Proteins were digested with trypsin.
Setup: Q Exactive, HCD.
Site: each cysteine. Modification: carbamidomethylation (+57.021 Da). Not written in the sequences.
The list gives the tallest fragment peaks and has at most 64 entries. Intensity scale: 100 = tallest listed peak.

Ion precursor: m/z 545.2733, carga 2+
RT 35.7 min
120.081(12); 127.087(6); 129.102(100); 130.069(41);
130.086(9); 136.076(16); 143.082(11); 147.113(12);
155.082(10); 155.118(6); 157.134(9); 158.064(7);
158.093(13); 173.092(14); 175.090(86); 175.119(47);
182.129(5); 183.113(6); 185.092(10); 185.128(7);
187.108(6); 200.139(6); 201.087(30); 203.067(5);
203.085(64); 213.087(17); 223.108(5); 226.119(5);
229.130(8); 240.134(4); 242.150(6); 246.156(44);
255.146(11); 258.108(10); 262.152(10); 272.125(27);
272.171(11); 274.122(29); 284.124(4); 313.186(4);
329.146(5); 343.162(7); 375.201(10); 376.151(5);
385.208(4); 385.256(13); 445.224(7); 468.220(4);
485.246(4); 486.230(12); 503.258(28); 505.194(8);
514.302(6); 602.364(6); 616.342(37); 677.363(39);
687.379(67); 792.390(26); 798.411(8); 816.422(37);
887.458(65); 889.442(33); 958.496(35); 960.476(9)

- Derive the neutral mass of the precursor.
  The neutral mass is 1088.532 Da, from (m/z − 1.00728) × 2.

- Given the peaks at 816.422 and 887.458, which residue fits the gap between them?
  The difference is 71.036, which corresponds to alanine (A), residue mass 71.037.

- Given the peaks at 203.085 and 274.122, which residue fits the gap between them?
  Measured gap 71.037 versus residue mass 71.037: a match to alanine (A).

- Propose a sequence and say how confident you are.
  #1 MAAEALQEAR (confident)

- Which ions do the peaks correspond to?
  143.082 (internal AA); 157.134 (internal AL-CO); 158.093 (y1-NH3); 173.092 (internal AE-CO); 175.090 (a2); 175.119 (y1); 185.128 (internal AL); 201.087 (internal AE); 203.085 (b2); 229.130 (y2-NH3); 242.150 (internal LQ); 246.156 (y2); 258.108 (internal QE); 272.125 (internal AAE); 274.122 (b3); 313.186 (internal ALQ); 329.146 (internal QEA); 343.162 (internal AAEA); 375.201 (y3); 385.208 (internal AEAL); 485.246 (y4-H2O); 486.230 (y4-NH3); 503.258 (y4); 616.342 (y5); 687.379 (y6); 798.411 (y7-H2O); 816.422 (y7); 887.458 (y8); 958.496 (y9)

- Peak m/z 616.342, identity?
  Peak m/z 616.342 -> y5: the last 5 residues (LQEAR), charge 1+.

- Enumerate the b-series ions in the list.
  b2 and b3.

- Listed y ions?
  y1, y2, y3, y4, y5, y6, y7, y8 and y9.

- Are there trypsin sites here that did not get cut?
  No.